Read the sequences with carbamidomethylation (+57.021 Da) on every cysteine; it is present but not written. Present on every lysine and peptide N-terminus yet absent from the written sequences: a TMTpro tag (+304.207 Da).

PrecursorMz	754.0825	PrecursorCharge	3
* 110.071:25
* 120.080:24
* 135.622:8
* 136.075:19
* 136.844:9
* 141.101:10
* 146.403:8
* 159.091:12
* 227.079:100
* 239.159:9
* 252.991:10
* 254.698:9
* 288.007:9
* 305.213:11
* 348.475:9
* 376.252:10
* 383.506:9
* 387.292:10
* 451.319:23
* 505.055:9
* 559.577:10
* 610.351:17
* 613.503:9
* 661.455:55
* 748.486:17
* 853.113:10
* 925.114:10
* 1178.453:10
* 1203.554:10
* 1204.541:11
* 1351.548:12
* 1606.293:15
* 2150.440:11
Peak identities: 661.455 y3+ | 120.080 imm. F | 451.319 y1+ | 748.486 y4+ | 610.351 b3+ | 305.213 intact tag | 1203.554 b8+ | 376.252 b1+
First choice: AFSFEDDSVPLSPLK
Estimated probability: 90%
Alternatives: none in contention
Theoretical neutral mass: 2259.2284 Da | Error: -1.2 ppm | Explained intensity: 31% | Bonds covered: 6 of 14 | From protein: Gamma-adducin (Add3, Q62847) | Protein positions: 412-426 | Protein's organism: Rattus norvegicus | Specificity: one end was not made by the enzyme | Order not shown by the fragments: F2-S3, F4-S8, V9-L11, P13-L14

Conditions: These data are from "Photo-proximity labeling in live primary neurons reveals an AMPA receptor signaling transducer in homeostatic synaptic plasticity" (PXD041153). Source organism: Rattus norvegicus. Photo-proximity labeling with antibody-conjugated flavin photocatalysts was used in live primary rat neurons to biotinylate and recover proteins near the GluA1 subunit of AMPA receptors. Enriched proteins were quantified by TMT multiplexed proteomics to find interactors, leading to a calcium sensor involved in homeostatic plasticity. Antibody-directed photo-proximity biotinylation in live neurons, streptavidin enrichment, digestion, TMT labelling and fractionation; nanoLC C18 120 min gradient on Orbitrap Exploris 480 with FAIMS (-50/-57/-64 V), positive DDA, HCD. Sample details: material: primary neurons. Protease for the digest: trypsin. Instrument = Orbitrap Exploris 480. Fragments with a clear isotope pattern were recalculated as singly charged ions.